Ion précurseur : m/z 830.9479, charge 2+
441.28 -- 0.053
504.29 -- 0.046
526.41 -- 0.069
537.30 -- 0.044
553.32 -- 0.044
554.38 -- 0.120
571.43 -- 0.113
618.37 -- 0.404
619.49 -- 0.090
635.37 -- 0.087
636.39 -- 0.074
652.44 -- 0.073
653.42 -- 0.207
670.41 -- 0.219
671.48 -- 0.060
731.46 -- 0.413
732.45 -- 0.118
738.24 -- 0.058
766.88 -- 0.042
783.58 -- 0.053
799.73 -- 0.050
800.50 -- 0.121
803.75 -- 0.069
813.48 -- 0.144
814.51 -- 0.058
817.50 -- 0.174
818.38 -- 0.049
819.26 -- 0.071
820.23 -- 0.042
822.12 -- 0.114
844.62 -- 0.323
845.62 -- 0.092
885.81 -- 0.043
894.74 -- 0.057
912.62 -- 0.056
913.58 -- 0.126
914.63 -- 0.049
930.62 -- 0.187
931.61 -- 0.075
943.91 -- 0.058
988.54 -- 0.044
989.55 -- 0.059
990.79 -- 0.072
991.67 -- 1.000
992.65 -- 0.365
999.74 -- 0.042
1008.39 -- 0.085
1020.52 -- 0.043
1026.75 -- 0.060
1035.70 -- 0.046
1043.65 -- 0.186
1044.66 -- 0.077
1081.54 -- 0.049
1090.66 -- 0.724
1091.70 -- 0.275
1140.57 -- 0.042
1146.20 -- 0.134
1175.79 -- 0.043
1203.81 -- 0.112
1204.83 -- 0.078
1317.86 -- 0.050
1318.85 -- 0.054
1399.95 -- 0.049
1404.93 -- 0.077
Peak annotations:
  504.29 y4
  618.37 y5
  731.46 y6
  844.62 y7
  991.67 y8
  1090.66 y9
  1203.81 y10
  1317.86 y11
  1404.93 y12
  571.43 b6
  670.41 b7
  817.50 b8
  930.62 b9
  1043.65 b10
  1399.95 b13
  441.28 b5-17
  553.32 b6-18
  554.38 b6-17
  652.44 b7-18
  653.42 b7-17
  800.50 b8-17
  912.62 b9-18
  913.58 b9-17
  1026.75 b10-17
  822.12 precursor-18(2+)
  619.49 y5 13C
  671.48 b7 13C
  732.45 y6 13C
  818.38 b8 13C
  845.62 y7 13C
  914.63 b9-17 13C
  931.61 b9 13C
  992.65 y8 13C
  1044.66 b10 13C
  1091.70 y9 13C
  1204.83 y10 13C
Candidates:
  AGQSNLVFIINELDK	0.99
Chemical formula: C74H121N19O24
Precursor error: -1.2 ppm
Intensity explained: 79%
From protein: ATP-dependent Lon protease (SAMN02745229_04026, A0A1M6G4H5)
Position in protein: 335-349
Observed mass: 1659.881 Da
Residues whose order the peaks leave open: A1-Q3, E12-L13, D14-K15

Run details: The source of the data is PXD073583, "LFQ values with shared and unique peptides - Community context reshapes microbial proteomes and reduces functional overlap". Recorded for this sample: medium: YCFA medium. Digest: trypsin. Fragmentation = CID. Fragment tolerance: 0.5 m/z.